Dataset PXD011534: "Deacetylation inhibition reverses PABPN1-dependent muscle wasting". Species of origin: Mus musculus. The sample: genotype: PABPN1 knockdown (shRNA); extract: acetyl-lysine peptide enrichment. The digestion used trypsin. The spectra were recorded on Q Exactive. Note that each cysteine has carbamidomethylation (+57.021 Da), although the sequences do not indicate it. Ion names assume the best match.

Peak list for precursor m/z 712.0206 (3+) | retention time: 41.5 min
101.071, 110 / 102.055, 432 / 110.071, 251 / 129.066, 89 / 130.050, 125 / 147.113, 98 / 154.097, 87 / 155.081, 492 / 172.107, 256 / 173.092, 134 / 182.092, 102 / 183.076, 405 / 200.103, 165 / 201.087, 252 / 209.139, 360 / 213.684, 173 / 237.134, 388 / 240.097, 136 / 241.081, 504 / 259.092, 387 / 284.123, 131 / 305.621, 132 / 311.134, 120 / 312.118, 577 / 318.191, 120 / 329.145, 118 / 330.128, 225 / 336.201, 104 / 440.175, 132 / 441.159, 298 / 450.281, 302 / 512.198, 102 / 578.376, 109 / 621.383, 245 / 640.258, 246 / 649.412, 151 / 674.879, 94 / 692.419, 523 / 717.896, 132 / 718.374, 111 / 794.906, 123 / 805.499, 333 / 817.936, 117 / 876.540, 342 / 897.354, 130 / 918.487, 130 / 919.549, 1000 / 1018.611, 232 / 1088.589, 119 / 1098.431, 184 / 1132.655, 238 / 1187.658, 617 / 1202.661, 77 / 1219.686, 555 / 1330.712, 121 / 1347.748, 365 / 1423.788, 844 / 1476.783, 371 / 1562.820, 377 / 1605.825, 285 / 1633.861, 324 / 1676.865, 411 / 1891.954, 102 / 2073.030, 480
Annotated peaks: [(101.07, "a1"), (102.06, "E immonium"), (147.11, "y1"), (172.11, "a2"), (173.09, "AE-CO internal"), (182.09, "b2-H2O"), (183.08, "b2-NH3"), (200.10, "b2"), (201.09, "AE internal"), (241.08, "EE-H2O internal"), (259.09, "EE internal"), (311.13, "b3-H2O"), (312.12, "b3-NH3"), (329.15, "b3"), (330.13, "AEE internal"), (440.18, "b4-H2O"), (441.16, "b4-NH3"), (450.28, "y3"), (512.20, "b5-NH3"), (621.38, "y4"), (640.26, "b6-H2O"), (692.42, "y5"), (794.91, "y13-NH3 2+"), (805.50, "y6"), (897.35, "b8-H2O"), (919.55, "y7"), (1018.61, "y8"), (1098.43, "b10-H2O"), (1132.66, "y9"), (1202.66, "y10-NH3"), (1219.69, "y10"), (1330.71, "y11-NH3"), (1347.75, "y11"), (1476.78, "y12"), (1605.83, "y13"), (1676.87, "y14")]
Possible peptides:
#1 QAEEAEEQSNVNLAK[+43.0058]FRK (confidence 0.90)
PTMs: carbamylation on K15; Calculated monoisotopic mass: 2133.0451 Da; Backbone bonds with an ion: 15 of 17; Precursor neutral mass: 2133.040 Da